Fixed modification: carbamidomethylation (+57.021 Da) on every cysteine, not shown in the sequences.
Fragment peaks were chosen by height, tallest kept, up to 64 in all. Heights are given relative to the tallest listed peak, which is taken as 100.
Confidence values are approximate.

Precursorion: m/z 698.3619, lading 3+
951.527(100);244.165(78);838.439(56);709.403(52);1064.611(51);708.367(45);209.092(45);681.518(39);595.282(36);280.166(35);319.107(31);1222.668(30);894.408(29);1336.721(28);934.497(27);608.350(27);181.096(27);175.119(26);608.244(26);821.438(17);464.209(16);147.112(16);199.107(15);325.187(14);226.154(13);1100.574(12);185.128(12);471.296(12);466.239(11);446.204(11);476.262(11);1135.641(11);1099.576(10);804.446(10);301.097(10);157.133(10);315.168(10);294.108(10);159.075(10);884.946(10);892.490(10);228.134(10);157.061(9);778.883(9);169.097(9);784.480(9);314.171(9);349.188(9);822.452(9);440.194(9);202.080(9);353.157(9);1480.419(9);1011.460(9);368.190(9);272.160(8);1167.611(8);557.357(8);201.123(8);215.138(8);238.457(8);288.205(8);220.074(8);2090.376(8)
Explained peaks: 951.527 = y8 | 244.165 = y2 | 838.439 = y7 | 709.403 = y6 | 1064.611 = y9 | 209.092 = b2-H2O | 319.107 = int(CSA) | 1222.668 = y11 | 1336.721 = y12 | 934.497 = y8-NH3 | 608.350 = y5 | 147.112 = y1 | 199.107 = a2 | 325.187 = int(NLP) | 226.154 = y2-H2O | 185.128 = int(AL) | 471.296 = y4 | 466.239 = int(THNL) | 476.262 = y8++ | 1135.641 = y10 | 804.446 = y15++ | 301.097 = int(CSA-H2O) | 157.133 = int(AL-CO) | 315.168 = int(LNS) | 159.075 = int(SA) | 228.134 = int(LN) | 202.080 = int(NS) | 353.157 = int(THN) | 1011.460 = b10-H2O | 272.160 = int(SAL)
First choice: EPVCSALNSAILETHNLPK, probability 0.99
Modified residues: only the fixed ones
Molecular formula: C90H149N25O30S
Monoisotopic mass: 2092.0623 Da
Mass error: +0.8 ppm
Matched intensity: 59%
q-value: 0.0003
From protein: Ran-binding protein 9 (Ranbp9, P69566)
Protein's organism: Mus musculus
Residues the ladder does not order: E1-C4, S5-L7, N16-L17

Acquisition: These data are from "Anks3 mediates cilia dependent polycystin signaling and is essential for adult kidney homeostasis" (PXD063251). The sample analysed here came from Mus musculus. The study asks how Anks3 mediates cilia-dependent polycystin signaling in the kidney. Anks3 was immunoprecipitated from primary kidney cell cultures of an inducible Pkd1 conditional mouse line, with (Pkd1 knockout) or without (wild type) in vitro doxycycline induction, three mice each. The Anks3 interactors and phosphorylation changes were compared by label-free proteomics. Sample conditions: strain: Pkd1 flox/flox; Pax8rtTA; TetOCre; material: primary kidney cell culture; extract: anti-Anks3 immunoprecipitate, 75 kDa gel band. Proteins were digested with trypsin. Acquisition was done on Q Exactive Plus.